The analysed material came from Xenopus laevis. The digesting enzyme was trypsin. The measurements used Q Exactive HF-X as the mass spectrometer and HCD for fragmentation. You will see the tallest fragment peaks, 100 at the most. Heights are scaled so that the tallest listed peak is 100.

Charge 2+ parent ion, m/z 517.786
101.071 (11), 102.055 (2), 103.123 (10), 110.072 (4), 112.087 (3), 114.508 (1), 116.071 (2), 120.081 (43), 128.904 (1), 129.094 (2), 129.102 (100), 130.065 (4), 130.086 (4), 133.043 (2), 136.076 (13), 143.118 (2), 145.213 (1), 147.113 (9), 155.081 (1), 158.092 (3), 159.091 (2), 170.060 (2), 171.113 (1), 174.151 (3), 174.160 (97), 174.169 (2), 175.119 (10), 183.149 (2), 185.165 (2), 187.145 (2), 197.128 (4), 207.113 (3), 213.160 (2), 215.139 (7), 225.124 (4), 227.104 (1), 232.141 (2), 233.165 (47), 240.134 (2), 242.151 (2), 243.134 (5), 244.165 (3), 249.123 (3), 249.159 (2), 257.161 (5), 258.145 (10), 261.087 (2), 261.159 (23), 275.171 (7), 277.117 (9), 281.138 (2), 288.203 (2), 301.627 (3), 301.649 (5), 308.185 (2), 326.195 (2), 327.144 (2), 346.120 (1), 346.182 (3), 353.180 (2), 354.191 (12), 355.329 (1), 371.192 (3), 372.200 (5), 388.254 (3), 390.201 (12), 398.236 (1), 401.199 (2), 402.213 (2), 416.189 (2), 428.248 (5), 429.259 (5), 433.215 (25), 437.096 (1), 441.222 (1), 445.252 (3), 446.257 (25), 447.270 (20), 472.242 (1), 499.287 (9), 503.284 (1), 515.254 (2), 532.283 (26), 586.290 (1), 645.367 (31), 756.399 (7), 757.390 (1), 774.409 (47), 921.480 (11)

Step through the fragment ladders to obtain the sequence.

Precursor m/z 517.786 at 2+ works out to 1033.557 Da neutral mass.

In the y series, reading runs from the C-terminus and begins at water plus a proton (19.018):
y1 175.119: +156.101 = R
y2 232.141: +57.022 = G
y3 346.182: +114.041 = N
y4 433.215: +87.033 = S
y5 532.283: +99.068 = V
y6 645.367: +113.084 = L/I
y7 774.409: +129.042 = E
y8 921.480: +147.071 = F
Spacing between the final y ion and MH+: 113.08 = L/I

In the b series, reading runs from the N-terminus and begins at a proton (1.007):
b2 261.159: +260.152 = maybe F + L/I; order not shown
b3 390.201: +129.042 = E
b4 503.284: +113.083 = L/I

With a calculated mass of 1033.556 Da, LFELVSNGR is the matched peptide. These steps cannot tell L from I.

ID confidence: 99%
Fragment annotation:
imm E	102.055
imm R-NH3	112.087
imm F	120.081
y1-NH3	158.092
y1	175.119
y2	232.141
a2	233.165
b2	261.159
y3	346.182
b3	390.201
y4-NH3	416.189
y4	433.215
b4	503.284
y5-NH3	515.254
y5	532.283
y6	645.367
y7-H2O	756.399
y7-NH3	757.390
y7	774.409
y8	921.480